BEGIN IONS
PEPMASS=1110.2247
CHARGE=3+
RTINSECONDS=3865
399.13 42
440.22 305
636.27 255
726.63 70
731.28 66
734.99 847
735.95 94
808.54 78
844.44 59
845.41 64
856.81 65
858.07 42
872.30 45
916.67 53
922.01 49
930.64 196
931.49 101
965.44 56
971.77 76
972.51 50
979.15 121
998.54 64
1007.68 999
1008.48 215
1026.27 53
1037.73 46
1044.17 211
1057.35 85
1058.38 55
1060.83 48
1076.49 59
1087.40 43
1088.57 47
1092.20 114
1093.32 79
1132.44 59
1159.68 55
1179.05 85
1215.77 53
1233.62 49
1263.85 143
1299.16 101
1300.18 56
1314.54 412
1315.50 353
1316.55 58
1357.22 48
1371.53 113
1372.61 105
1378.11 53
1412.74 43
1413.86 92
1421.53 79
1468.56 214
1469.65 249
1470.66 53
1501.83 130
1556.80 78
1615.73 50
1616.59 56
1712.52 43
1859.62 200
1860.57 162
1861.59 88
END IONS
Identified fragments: 731.28 y6 | 844.44 y7 | 1371.53 y12 | 1468.56 y13 | 734.99 y13^2 | 1615.73 y14 | 808.54 y14^2 | 1007.68 y17^2 | 1057.35 y18^2 | 1179.05 y20^2 | 1263.85 y22^2 | 1044.17 y27^3 | 972.51 b9 | 1087.40 b10 | 1314.54 b12 | 1859.62 b16 | 930.64 b16^2 | 979.15 b17^2 | 1299.16 b23^2 | 1233.62 b22-H2O^2 | 1315.50 b12 13C | 1372.61 y12 13C | 1616.59 y14 13C | 1860.57 b16 13C
Putative peptide: VVQC[Carbamidomethyl]SDLGLDKVPWDFPPDTTLLDLQNNK as its M+1 isotope
Conf.: 0.80
Other contenders: n/a
Measured neutral mass: 3327.652 Da (M+1 peak)

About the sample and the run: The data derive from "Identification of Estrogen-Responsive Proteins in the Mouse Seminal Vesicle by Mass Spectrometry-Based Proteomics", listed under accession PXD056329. Species of origin: Mus musculus. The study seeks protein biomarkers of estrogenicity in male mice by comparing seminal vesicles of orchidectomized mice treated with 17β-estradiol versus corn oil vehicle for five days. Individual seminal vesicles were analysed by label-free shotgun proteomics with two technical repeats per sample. The proteins had been digested by trypsin. MS instrument: LTQ Orbitrap Velos. Fragments were measured at unit resolution, so match them within 0.5 m/z.